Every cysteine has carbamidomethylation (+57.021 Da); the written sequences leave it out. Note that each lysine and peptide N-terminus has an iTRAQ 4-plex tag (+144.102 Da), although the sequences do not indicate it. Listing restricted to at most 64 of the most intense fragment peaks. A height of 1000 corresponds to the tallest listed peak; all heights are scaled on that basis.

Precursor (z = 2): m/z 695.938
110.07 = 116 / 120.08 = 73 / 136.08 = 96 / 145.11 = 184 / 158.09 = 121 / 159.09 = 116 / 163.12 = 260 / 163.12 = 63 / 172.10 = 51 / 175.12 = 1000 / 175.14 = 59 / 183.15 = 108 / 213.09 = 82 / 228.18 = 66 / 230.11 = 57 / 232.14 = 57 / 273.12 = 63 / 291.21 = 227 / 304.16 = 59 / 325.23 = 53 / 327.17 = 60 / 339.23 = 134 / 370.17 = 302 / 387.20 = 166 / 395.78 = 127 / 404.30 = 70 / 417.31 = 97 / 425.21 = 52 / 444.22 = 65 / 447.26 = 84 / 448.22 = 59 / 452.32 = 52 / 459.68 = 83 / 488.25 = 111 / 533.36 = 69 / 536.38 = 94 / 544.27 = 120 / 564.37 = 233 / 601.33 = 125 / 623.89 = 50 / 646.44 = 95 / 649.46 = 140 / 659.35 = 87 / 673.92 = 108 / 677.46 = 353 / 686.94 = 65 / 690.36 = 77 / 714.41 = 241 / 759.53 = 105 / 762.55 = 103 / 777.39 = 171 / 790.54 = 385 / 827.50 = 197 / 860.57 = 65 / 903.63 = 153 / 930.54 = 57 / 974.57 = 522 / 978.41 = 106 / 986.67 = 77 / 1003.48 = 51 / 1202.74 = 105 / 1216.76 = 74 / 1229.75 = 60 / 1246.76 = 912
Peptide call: KFILLTPDR
Estimated probability: 99%
Theoretical neutral mass: 1389.8588 Da
Share of listed intensity explained: 55%
Species: Mus musculus
Labelled peaks: {"imm(F)": 120.08, "tag ion": 145.11, "y1-NH3": 158.09, "y1": 175.12, "internal PD": 213.09, "y2-NH3": 273.12, "y3-NH3": 370.17, "y3": 387.20, "b4(2+)": 395.78, "b1": 417.31, "b5(2+)": 452.32, "y4": 488.25, "a2": 536.38, "b2": 564.37, "y5": 601.33, "a3": 649.46, "b3": 677.46, "precursor-H2O(2+)": 686.94, "y6": 714.41, "a4": 762.55, "b4": 790.54, "y7": 827.50, "b5": 903.63, "y8": 974.57, "b6-H2O": 986.67, "b8": 1216.76}

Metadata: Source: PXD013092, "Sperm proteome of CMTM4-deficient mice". The analysed material came from Mus musculus. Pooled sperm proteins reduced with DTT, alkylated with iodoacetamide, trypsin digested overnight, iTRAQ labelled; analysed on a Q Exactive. Sample details: material: sperm; itraq mix: Cmtm4 knockout and wild type. Cleaved with trypsin. The measurements were made on Q Exactive.